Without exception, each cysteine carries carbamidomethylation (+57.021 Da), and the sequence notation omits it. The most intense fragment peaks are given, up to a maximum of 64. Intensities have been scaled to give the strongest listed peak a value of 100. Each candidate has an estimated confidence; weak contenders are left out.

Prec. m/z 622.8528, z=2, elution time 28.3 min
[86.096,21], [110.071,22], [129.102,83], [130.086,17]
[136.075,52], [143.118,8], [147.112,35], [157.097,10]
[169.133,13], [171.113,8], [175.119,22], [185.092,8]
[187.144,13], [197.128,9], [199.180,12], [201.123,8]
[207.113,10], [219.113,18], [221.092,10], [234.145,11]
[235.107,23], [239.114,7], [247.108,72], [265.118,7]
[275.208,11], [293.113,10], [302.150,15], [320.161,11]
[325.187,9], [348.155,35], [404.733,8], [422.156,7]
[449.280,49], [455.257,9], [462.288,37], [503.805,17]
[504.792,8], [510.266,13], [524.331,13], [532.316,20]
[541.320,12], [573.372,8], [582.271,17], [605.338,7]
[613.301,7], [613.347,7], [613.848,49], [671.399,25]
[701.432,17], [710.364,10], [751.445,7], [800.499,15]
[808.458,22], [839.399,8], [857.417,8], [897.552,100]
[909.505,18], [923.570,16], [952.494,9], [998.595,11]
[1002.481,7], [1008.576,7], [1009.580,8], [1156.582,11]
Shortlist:
1. [Delta:H(2)C(2)]-YGTPVQNALKK | low
Fragment assignments: 897.552 y8, 129.102 y1-H2O, 247.108 b2, 136.075 immonium Y, 613.848 precursor-H2O++, 449.280 y8++, 147.112 y1, 348.155 b3, 86.096 immonium L/I, 219.113 a2, 130.086 y1-NH3, 701.432 y6, 800.499 y7, 169.133 internal PV-CO, 510.266 internal PVQNA, 275.208 y2, 320.161 a3, 998.595 y9, 325.187 internal PVQ, 197.128 internal PV, 952.494 b9-H2O, 857.417 b8, 573.372 y5, 839.399 b8-H2O

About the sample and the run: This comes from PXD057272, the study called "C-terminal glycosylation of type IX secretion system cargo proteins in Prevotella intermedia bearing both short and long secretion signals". In terms of species, the sample is from Prevotella intermedia ATCC 25611 = DSM 20706. The proteins were cleaved with trypsin. Note that the instrument was Orbitrap Fusion Lumos.